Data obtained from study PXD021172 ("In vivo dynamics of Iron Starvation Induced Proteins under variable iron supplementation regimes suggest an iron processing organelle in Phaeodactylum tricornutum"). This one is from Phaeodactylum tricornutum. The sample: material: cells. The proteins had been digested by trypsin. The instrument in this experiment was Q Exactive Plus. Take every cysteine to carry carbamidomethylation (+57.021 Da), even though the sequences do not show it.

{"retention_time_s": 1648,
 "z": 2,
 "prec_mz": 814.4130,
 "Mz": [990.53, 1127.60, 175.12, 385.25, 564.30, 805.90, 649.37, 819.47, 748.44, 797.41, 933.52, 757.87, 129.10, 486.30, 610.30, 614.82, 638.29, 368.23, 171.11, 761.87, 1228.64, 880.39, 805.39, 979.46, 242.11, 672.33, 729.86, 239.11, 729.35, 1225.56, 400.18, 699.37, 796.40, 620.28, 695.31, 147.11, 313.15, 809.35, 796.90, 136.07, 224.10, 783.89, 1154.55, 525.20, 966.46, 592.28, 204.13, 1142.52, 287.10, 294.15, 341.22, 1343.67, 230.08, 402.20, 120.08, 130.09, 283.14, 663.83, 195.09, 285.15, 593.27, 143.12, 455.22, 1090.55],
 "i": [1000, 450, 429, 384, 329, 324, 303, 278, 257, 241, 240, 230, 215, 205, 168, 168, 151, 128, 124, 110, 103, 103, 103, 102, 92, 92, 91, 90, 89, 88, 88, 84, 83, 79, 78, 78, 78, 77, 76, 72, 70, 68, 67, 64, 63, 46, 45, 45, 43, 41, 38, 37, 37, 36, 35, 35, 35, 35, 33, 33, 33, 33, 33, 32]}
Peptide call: IGNDTHGNAVYTPLR - high, 99%
Theoretical neutral mass: 1626.8114 Da; Precursor error: +0.0 ppm; Share of listed intensity explained: 78%; Backbone bonds with an ion: 13 of 14; Protein match: inositol-3-phosphate synthase (PHATRDRAFT_45120, B7FWI9); Protein positions: 110-124; Measured neutral mass: 1626.811 Da
Fragment matches:
| m/z | ion |
|---|---|
| 175.12 | y1 |
| 385.25 | y3 |
| 486.30 | y4 |
| 649.37 | y5 |
| 748.44 | y6 |
| 819.47 | y7 |
| 933.52 | y8 |
| 990.53 | y9 |
| 1127.60 | y10 |
| 564.30 | y10²⁺ |
| 1228.64 | y11 |
| 614.82 | y11²⁺ |
| 1343.67 | y12 |
| 672.33 | y12²⁺ |
| 729.35 | y13²⁺ |
| 757.87 | y14²⁺ |
| 171.11 | b2 |
| 285.15 | b3 |
| 400.18 | b4 |
| 638.29 | b6 |
| 695.31 | b7 |
| 809.35 | b8 |
| 880.39 | b9 |
| 979.46 | b10 |
| 1142.52 | b11 |
| 368.23 | y3-NH3 |
| 663.83 | y12-NH3²⁺ |
| 620.28 | b6-H2O |
| 1225.56 | b12-H2O |
| 143.12 | a2 |
| 610.30 | a6 |
| 805.90 | precursor-NH3²⁺ |
| 195.09 | internal HG |
| 230.08 | internal ND |
| 239.11 | internal TH |
| 287.10 | internal GND |
| 136.07 | Imm-Y |
| 729.86 | y13²⁺ M+1 |